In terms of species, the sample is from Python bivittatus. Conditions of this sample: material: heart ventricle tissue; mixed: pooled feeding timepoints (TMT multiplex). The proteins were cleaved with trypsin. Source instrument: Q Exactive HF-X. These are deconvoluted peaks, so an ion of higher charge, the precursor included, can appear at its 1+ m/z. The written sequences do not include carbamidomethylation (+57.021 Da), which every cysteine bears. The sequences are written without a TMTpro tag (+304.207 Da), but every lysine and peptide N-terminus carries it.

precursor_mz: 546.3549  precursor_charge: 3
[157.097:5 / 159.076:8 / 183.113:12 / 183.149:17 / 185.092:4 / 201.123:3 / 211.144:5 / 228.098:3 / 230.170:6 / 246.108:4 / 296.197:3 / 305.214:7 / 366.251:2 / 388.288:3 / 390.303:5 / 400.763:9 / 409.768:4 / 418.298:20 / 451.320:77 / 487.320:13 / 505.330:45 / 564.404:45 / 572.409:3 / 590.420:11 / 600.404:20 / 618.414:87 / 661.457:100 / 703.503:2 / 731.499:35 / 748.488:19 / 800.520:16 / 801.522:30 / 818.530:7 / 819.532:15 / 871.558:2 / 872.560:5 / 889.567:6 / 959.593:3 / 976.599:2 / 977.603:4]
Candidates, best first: {"ISILSASPLK": "very strong, 99%"}
PTMs: only the fixed ones
Molecular formula: C63[13C]14H135N13[15N]4O20
Precursor error: +0.5 ppm
Backbone bonds with an ion: 9 of 9
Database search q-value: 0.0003
Protein match: Myomesin-3 (MYOM3, A0A9F2N3M7)
Measured neutral mass: 1636.043 Da
Residues the ladder does not order: none
Marked peaks:
m/z 451.320: y1
m/z 564.404: y2
m/z 661.457: y3
m/z 748.488: y4
m/z 819.532: y5
m/z 418.298: b1
m/z 505.330: b2
m/z 618.414: b3
m/z 731.499: b4
m/z 818.530: b5
m/z 889.567: b6
m/z 976.599: b7
m/z 801.522: y5-H2O
m/z 487.320: b2-H2O
m/z 600.404: b3-H2O
m/z 800.520: b5-H2O
m/z 871.558: b6-H2O
m/z 390.303: a1
m/z 590.420: a3
m/z 703.503: a4
m/z 157.097: internal-SP-CO
m/z 159.076: internal-SA
m/z 183.113: internal-SI-H2O
m/z 183.149: internal-PL-CO
m/z 185.092: internal-SP
m/z 201.123: internal-SI
m/z 211.144: internal-PL
m/z 228.098: internal-SAS-H2O
m/z 246.108: internal-SAS
m/z 305.214: cleaved tag